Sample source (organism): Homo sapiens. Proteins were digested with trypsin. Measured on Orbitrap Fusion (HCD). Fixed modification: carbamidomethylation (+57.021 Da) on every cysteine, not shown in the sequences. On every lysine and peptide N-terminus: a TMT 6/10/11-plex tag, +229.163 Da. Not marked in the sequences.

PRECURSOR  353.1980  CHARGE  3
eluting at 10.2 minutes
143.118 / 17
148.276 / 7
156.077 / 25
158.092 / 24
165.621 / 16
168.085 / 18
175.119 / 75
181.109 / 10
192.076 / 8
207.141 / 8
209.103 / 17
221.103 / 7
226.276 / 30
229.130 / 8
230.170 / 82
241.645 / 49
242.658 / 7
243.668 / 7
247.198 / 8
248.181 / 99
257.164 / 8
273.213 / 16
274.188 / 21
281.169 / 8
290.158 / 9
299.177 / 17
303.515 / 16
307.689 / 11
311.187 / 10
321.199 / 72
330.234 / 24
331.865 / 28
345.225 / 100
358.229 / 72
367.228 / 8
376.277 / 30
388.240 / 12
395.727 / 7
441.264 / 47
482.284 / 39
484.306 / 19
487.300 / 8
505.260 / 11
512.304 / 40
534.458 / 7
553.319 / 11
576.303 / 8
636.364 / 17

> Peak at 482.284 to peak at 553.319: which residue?
The match is alanine (A): gap 71.035, residue mass 71.037.

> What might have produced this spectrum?
QM[Oxidation]AHAVR, 0.99

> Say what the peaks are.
[(158.092, "y1-NH3"), (175.119, "y1"), (230.170, "tag ion"), (241.645, "y4++"), (257.164, "y2-NH3"), (274.188, "y2"), (330.234, "a1"), (331.865, "parent-CH4SO+++"), (345.225, "y3"), (358.229, "b1"), (441.264, "b2-CH4SO"), (482.284, "y4"), (505.260, "b2"), (512.304, "b3-CH4SO"), (553.319, "y5"), (576.303, "b3")]

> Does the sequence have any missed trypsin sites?
It has none.

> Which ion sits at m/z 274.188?
The peak at m/z 274.188 is the ion y2, which here means the last 2 residues (VR), charge 1+.